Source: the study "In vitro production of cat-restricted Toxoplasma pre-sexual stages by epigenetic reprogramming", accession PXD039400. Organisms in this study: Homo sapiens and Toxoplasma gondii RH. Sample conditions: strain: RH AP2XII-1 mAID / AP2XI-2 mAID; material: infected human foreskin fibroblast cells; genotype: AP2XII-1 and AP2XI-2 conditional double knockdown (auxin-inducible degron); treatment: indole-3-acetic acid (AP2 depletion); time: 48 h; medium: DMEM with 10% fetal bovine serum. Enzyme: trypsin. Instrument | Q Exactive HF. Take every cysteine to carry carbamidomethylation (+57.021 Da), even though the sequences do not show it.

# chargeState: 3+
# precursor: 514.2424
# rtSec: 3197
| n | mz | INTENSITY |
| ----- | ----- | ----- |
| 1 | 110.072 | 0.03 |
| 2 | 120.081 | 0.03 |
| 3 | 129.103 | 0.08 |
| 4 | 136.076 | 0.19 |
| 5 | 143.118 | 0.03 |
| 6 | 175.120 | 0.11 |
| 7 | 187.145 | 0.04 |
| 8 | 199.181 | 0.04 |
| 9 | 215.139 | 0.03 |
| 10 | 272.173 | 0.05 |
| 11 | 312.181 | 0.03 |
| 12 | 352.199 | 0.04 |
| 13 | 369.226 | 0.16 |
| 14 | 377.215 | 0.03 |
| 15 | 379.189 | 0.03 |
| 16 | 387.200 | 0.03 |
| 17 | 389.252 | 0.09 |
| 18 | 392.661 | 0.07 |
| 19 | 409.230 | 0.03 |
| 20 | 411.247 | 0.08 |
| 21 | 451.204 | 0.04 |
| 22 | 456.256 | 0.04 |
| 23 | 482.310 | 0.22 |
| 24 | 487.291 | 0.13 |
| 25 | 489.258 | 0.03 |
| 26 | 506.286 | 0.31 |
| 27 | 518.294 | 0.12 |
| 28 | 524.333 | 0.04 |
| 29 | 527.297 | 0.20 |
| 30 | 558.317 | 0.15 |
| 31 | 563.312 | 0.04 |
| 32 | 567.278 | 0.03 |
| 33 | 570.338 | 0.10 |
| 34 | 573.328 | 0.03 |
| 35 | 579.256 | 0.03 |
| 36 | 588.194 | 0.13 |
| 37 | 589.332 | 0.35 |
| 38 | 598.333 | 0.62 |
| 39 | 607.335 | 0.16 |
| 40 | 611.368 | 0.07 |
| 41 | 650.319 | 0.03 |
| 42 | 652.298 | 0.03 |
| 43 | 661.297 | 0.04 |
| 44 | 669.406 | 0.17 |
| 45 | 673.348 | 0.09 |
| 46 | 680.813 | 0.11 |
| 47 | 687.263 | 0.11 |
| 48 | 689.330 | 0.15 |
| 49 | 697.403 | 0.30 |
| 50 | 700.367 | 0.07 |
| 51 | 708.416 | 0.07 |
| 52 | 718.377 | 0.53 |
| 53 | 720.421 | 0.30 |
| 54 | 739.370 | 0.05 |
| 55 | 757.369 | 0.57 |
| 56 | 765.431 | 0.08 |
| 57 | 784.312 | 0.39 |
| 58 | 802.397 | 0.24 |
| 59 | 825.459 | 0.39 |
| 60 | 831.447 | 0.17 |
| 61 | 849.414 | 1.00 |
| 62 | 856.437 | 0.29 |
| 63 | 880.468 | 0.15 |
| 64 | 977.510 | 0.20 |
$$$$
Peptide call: YGDNNKMEAELTR
Certainty: 0.99
PTMs: none | Monoisotopic mass: 1539.6988 Da | Precursor error: +4.3 ppm | Intensity explained: 31% | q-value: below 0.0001 | Species: Toxoplasma gondii | Residues whose order the peaks leave open: G2-N5, L11-T12
Identified fragments: imm Y = 136.076, y1 = 175.120, y3 = 389.252, y8^2 = 489.258, y4 = 518.294, y5 = 589.332, y11-NH3^2 = 652.298, y12-NH3^2 = 680.813, y12^2 = 689.330, y6-H2O = 700.367, y6 = 718.377, y7 = 849.414, y8 = 977.510